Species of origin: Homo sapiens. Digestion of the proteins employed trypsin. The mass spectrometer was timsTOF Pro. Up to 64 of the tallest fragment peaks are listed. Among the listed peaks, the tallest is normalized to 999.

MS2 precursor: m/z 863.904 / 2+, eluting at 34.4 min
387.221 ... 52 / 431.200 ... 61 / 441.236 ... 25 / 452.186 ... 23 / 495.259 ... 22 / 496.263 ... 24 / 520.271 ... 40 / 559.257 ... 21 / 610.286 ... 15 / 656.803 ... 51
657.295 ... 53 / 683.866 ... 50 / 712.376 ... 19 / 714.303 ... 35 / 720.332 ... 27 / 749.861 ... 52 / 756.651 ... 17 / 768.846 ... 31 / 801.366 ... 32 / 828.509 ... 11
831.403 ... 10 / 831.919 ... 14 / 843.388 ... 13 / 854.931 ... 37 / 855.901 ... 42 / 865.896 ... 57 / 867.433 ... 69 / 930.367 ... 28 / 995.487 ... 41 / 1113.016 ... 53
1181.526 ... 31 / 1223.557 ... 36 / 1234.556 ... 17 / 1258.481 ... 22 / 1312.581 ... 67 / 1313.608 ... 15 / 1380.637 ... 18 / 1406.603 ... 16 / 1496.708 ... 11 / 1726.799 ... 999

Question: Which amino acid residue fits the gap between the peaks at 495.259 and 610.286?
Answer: The distance between the peaks is 115.027, which fits the residue mass of aspartate (D), 115.027.

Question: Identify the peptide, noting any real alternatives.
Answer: {"TEALMDAQKEDFNSK": 0.99}

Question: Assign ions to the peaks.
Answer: 495.259 = y4+, 559.257 = b10++, 610.286 = y5+, 656.803 = y11++, 714.303 = b7-H2O+, 867.433 = y7+, 995.487 = y8+, 1181.526 = y10+, 1312.581 = y11+, 1496.708 = y13+, 1726.799 = prec+